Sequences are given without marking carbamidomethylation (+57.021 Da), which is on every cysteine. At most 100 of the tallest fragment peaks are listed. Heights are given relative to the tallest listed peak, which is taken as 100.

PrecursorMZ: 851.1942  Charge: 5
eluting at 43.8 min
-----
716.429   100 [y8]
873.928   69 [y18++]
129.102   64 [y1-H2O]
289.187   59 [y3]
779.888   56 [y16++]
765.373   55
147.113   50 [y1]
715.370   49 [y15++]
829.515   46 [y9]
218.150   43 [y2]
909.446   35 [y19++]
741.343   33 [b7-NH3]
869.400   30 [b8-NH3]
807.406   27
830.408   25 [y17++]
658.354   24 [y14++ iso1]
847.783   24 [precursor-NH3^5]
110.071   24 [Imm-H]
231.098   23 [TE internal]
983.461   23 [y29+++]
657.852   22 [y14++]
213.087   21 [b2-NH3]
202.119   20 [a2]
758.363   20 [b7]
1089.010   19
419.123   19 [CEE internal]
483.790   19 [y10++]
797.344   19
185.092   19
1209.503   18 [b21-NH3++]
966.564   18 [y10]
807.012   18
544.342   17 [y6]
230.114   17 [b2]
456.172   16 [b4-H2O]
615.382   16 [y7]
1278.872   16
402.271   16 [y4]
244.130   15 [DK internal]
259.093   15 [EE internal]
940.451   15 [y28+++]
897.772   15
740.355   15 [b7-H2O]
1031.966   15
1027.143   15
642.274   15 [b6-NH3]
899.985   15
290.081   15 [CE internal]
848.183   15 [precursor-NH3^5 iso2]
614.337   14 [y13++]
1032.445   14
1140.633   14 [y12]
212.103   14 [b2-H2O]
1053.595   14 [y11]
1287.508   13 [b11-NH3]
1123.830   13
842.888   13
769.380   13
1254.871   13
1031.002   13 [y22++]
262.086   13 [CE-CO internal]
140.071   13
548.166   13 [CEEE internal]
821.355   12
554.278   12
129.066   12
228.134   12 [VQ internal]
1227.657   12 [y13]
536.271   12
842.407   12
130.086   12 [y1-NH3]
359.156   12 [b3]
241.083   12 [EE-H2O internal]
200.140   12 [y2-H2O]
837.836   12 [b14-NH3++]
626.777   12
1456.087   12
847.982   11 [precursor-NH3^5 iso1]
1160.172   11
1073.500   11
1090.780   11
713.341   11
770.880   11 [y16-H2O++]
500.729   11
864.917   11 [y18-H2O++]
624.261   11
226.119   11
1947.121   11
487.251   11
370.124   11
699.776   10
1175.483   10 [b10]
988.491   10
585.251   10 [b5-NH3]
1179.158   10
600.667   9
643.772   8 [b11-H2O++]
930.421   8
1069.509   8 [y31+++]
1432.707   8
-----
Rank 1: QTEDKGVQCEEEEEEKKDSGVASTEDSSSSHITAAAIAAK [very strong]
Calculated monoisotopic mass: 4250.9245 Da; Precursor error: +2.4 ppm; Cleavages seen: 26 of 39; Organism: Homo sapiens; Residues the ladder does not order: Q1-T2, D4-V7, Q8-C9, E13-D18, S19-V21

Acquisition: The sample was taken from Homo sapiens. Recorded for this sample: clinical group: histologically normal; time: adult; material: testis; extract: basic reversed-phase peptide fractionation; method: basic reversed-phase fractionation, LTQ Orbitrap Elite; fraction: 19. Proteolysis was carried out with trypsin. Method used for fragmentation: HCD.